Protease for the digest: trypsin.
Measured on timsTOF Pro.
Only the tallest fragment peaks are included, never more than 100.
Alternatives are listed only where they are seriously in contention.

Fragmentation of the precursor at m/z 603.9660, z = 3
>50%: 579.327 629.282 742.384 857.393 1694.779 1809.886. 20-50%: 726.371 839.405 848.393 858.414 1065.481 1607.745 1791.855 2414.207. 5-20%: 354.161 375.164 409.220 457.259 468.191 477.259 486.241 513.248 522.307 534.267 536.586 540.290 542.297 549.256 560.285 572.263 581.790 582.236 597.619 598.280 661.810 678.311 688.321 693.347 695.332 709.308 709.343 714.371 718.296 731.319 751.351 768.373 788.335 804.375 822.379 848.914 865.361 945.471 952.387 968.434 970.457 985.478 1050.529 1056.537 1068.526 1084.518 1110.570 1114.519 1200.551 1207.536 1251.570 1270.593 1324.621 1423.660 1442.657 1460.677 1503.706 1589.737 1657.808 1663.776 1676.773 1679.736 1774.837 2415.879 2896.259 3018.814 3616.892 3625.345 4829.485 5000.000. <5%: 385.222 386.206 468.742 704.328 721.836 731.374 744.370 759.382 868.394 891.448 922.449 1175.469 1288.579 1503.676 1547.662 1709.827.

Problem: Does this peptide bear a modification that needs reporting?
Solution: The answer is no.

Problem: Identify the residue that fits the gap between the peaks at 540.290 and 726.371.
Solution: The difference is 186.081, which corresponds to tryptophan (W), residue mass 186.079.

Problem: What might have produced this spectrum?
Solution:
1) DRWNGIDINWHQQK: almost certain

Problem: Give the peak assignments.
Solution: 385.222: y3-18, 386.206: y3-17, 468.742: y7-17(2+), 477.259: y7(2+), 540.290: y4, 572.263: b4, 598.280: prec-17(3+), 629.282: b5, 695.332: b11-18(2+), 704.328: b11(2+), 709.343: y5-17, 726.371: y5, 768.373: b12(2+), 839.405: y13-17(2+), 857.393: b7, 1050.529: y8-18, 1068.526: y8, 1084.518: b9, 1270.593: b10, 1663.776: b13, 1809.886: prec